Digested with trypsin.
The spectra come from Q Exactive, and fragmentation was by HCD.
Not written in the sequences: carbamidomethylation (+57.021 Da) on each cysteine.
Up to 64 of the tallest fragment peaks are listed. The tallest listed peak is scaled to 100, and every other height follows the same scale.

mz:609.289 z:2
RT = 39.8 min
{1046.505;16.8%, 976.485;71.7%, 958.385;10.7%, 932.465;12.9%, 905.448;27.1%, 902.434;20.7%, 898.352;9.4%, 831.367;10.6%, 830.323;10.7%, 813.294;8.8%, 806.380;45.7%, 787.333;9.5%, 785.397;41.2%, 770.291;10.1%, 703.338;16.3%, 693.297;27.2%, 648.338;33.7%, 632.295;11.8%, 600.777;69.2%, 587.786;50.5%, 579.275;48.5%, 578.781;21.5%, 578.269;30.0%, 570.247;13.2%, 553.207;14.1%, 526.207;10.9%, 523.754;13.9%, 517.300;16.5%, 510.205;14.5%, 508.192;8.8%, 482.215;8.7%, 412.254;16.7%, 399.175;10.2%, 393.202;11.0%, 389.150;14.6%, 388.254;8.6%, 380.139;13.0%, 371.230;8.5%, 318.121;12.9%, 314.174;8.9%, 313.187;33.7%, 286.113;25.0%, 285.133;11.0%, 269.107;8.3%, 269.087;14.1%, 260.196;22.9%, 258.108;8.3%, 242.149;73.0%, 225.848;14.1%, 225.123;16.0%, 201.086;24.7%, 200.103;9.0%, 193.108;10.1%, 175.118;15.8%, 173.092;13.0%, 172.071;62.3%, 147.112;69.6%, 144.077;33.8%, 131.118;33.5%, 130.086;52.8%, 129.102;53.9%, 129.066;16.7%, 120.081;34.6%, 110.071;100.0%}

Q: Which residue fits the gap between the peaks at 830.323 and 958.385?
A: Here the gap is 128.062, a match for glutamine (Q) with its residue mass of 128.059.

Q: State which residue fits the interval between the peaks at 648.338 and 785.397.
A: For a gap of 137.059, the match is histidine (H), with residue mass 137.059.

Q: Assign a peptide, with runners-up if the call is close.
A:
* (carb)-QNFHMEQLK	highly likely, 85%
* anything else	less likely, 15%

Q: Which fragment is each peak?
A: 147.112 = y1, 260.196 = y2, 388.254 = y3, 517.300 = y4, 648.338 = y5, 785.397 = y6, 393.202 = y6^2, 932.465 = y7, 1046.505 = y8, 523.754 = y8^2, 172.071 = b1, 286.113 = b2, 570.247 = b4, 830.323 = b6, 958.385 = b7, 129.102 = y1-H2O, 130.086 = y1-NH3, 371.230 = y3-NH3, 269.087 = b2-NH3, 813.294 = b6-NH3, 144.077 = a1, 600.777 = precursor-NH3^2, 242.149 = internal QL, 258.108 = internal EQ, 269.107 = internal HM, 285.133 = internal FH, 389.150 = internal MEQ, 399.175 = internal NFH, 526.207 = internal HMEQ, 110.071 = immonium H, 120.081 = immonium F

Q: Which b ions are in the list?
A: b1, b2, b4, b6 and b7.

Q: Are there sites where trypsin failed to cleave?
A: Count: 0.

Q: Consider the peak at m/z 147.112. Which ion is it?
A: The ion at m/z 147.112 is y1, corresponding to the last residue (K), charge 1+.